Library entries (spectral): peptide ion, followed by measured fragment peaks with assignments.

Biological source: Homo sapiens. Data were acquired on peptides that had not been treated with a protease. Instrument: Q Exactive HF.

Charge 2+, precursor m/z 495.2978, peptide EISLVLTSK
x=70.199 y=37 | x=72.082 y=99 "imm V" | x=74.650 y=33 | x=83.699 y=154 | x=83.706 y=155 | x=83.712 y=157 | x=83.718 y=42 | x=84.045 y=61 "imm E-H2O" | x=84.081 y=47 "imm K-NH3" | x=86.097 y=820 "imm L/I" |
x=87.605 y=39 | x=90.735 y=34 | x=93.161 y=91 | x=102.056 y=68 "a1" | x=102.741 y=35 | x=105.170 y=53 | x=109.997 y=39 | x=112.507 y=34 | x=112.988 y=37 | x=115.981 y=37 |
x=129.066 y=108 | x=129.103 y=86 "y1-H2O" | x=130.766 y=63 | x=130.775 y=80 | x=130.781 y=70 | x=130.790 y=313 | x=130.801 y=149 | x=130.813 y=37 | x=130.818 y=40 | x=147.113 y=75 "y1" |
x=149.507 y=36 | x=155.118 y=47 | x=173.129 y=312 "int. IS-CO" | x=185.166 y=52 "int. LV-CO" | x=197.129 y=443 | x=201.124 y=224 "int. IS" | x=209.343 y=121 | x=213.160 y=103 "int. LV" | x=215.140 y=999 "a2" | x=225.124 y=101 "b2-H2O" |
x=234.145 y=252 "y2" | x=243.134 y=86 "b2" | x=268.956 y=42 | x=282.183 y=46 "int. SLV-H2O" | x=294.145 y=61 | x=300.192 y=129 "int. SLV" | x=312.156 y=156 "b3-H2O" | x=335.193 y=397 "y3" | x=379.235 y=98 | x=397.246 y=77 |
x=407.230 y=82 | x=412.470 y=64 | x=425.239 y=141 "b4-H2O" | x=430.265 y=72 "y4-H2O" | x=448.277 y=532 "y4" | x=523.179 y=99 | x=547.346 y=719 "y5" | x=660.430 y=177 "y6" | x=747.461 y=607 "y7"
Assignment confidence: 99%